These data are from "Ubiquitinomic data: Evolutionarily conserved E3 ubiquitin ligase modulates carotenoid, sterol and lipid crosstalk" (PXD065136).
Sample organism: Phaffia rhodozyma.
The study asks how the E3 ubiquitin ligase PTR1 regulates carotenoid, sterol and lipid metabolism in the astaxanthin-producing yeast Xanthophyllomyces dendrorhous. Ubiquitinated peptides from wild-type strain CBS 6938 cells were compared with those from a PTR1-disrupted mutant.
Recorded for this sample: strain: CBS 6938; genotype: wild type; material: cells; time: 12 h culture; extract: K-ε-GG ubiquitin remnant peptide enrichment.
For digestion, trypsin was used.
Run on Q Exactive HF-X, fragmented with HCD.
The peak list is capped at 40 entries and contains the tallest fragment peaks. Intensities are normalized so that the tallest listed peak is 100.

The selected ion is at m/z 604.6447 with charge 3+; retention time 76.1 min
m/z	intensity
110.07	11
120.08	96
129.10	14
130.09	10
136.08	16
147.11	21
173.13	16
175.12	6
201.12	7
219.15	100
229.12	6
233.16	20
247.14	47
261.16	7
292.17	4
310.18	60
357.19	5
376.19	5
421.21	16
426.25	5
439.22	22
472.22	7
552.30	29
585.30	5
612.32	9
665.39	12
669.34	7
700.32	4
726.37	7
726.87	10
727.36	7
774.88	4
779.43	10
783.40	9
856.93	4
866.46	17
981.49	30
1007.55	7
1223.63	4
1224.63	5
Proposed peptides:
1) VFLDNK(+114.04)DSNLLEYK, probability 99%
Modifications: a diglycine remnant of ubiquitin on K6; Formula: C81H126N20O27; Calculated mass: 1810.9101 Da; Precursor mass error: +1.2 ppm; Share of listed intensity explained: 89%; Bonds covered: 12 of 13; Protein: 40S ribosomal protein S7 (A0A0F7SW97); Species: Phaffia rhodozyma; Order not fixed by the main ion series: L3-D4
Fragment ions:
imm. F 120.08
y1-H2O 129.10
y1-NH3 130.09
imm. Y 136.08
y1 147.11
int. LD-CO 201.12
a2 219.15
int. LD 229.12
int. FL-CO 233.16
b2 247.14
int. FL 261.16
y2-H2O 292.17
y2 310.18
int. NK(+114.04) 357.19
int. FLD 376.19
y3-H2O 421.21
y3 439.22
int. DNK(+114.04) 472.22
y4 552.30
int. LDNK(+114.04) 585.30
y9++ 612.32
y5 665.39
y10++ 669.34
y12-NH3++ 774.88
y6 779.43
y12++ 783.40
y13++ 856.93
y7 866.46
y8 981.49
y9 1223.63
y9 M+1 1224.63